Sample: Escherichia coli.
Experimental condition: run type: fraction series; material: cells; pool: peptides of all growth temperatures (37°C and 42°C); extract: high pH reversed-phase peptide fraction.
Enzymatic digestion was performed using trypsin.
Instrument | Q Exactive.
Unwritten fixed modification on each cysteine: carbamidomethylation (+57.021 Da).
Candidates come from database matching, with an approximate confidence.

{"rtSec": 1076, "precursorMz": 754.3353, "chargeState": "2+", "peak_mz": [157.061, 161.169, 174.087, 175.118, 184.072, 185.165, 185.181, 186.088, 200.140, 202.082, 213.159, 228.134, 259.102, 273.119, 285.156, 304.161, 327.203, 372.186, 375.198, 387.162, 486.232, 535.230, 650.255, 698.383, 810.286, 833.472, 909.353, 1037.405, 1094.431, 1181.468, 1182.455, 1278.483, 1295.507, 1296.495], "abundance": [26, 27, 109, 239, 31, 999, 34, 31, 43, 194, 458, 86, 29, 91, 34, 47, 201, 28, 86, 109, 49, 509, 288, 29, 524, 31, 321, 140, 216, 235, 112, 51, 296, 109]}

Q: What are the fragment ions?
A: 175.118 y1 +R, 304.161 y2 +E, 375.198 y3 +A, 535.230 y4 +C, 650.255 y5 +N[Deamidated], 810.286 y6 +C, 909.353 y7 +V, 1037.405 y8 +Q, 1094.431 y9 +G, 1181.468 y10 +S, 1295.507 y11 +N, 213.159 b2 +VI, 327.203 b3 +N, 698.383 b7, 1278.483 y11-NH3, 185.165 a2, 174.087 int(NS-CO), 184.072 int(NS-H2O), 186.088 int(GQ), 200.140 int(IN-CO), 202.082 int(NS), 228.134 int(IN), 259.102 int(NSG), 273.119 int(SGQ), 285.156 int(GQV), 372.186 int(INSG), 387.162 int(NSGQ)

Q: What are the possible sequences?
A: VINSGQVCN[Deamidated]CAER
ID confidence: 99%

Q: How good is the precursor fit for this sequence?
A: theoretical_mz=754.3350; error=+0.4 ppm.

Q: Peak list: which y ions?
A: y1, y2, y3, y4, y5, y6, y7, y8, y9, y10 and y11.

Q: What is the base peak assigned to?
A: The m/z 185.165 peak is a2, meaning the first 2 residues (VI), charge 1+, minus CO.

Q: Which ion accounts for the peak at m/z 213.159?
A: m/z 213.159: b2, the first 2 residues (VI), charge 1+.